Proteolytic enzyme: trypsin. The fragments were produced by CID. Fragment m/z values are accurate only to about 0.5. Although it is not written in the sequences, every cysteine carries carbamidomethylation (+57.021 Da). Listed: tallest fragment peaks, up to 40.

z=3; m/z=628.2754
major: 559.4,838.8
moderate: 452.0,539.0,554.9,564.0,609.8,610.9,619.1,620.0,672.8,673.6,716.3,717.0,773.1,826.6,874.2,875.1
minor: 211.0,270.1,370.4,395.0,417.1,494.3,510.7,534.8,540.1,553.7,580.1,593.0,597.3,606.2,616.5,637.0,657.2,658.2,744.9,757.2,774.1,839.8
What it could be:
#1 KSEYEDASSEFASGYGR, 0.90
Calculated mass: 1881.8017 Da
Backbone bonds with an ion: 5 of 16
Observed mass: 1881.804 Da
Matched peaks:
ion	m/z
y5^2	270.1
y3	395.0
y4	452.0
y5	539.0
y5 isotope	540.1
b10^2	564.0
y6-NH3	593.0
b5-H2O	619.1
b5 or b11^2	637.0
b12^2	672.8
b13^2	716.3
b14^2	744.9
y7	757.2
b15^2	826.6